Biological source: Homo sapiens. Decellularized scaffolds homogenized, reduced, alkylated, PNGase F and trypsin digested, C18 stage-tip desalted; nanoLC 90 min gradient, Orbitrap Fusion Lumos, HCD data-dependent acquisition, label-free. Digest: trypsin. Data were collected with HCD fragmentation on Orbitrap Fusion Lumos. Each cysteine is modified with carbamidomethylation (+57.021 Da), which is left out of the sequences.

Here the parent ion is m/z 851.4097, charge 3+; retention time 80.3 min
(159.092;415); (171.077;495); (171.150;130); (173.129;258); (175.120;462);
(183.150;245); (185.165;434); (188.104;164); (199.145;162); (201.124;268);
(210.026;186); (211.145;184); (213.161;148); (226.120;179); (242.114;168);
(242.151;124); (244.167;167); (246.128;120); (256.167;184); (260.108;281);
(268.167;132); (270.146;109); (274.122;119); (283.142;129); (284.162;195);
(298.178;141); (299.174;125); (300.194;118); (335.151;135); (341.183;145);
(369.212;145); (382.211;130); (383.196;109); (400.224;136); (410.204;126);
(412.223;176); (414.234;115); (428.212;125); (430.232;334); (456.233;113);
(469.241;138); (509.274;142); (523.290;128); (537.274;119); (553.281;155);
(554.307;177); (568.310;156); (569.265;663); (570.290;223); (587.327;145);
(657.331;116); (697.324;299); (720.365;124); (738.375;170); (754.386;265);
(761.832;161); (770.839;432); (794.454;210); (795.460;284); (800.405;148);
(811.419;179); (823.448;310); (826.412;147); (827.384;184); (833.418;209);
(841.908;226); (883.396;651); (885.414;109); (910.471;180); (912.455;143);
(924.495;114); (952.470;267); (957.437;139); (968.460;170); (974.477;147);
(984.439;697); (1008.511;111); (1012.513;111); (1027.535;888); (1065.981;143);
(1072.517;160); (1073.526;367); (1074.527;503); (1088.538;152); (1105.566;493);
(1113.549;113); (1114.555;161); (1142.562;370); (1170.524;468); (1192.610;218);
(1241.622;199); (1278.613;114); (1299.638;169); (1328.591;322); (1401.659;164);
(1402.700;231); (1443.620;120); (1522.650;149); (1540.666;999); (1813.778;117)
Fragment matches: imm(W) = 159.092; y(1) = 175.120; a(2) = 185.165; b(2) = 213.161; GPS internal = 242.114; y(2) = 335.151; VGPS internal = 341.183; LPN[Deamidated]G internal = 383.196; b(6)-H2O = 523.290; y(4) = 569.265; y(5) = 697.324; y(13)-H2O 2+ = 761.832; y(13) 2+ = 770.839; y(14) 2+ = 827.384; y(7) = 883.396; y(8) = 984.439; y(9) = 1170.524; y(11) = 1328.591; y(12) = 1443.620; y(13)-H2O = 1522.650; y(13) = 1540.666; y(15) = 1813.778
Candidate sequences:
#1 LVGPSSVVCLPN[Deamidated]GTWTGEQPHCR 0.99
Precursor mass error: +4.9 ppm
Matched intensity: 33%
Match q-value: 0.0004
Protein: Fibulin-7 (FBLN7, Q53RD9)
Protein positions: 113-135
Order not shown by the fragments: L1-V2, G3-V8, G13-T14, G17-E18, P20-H21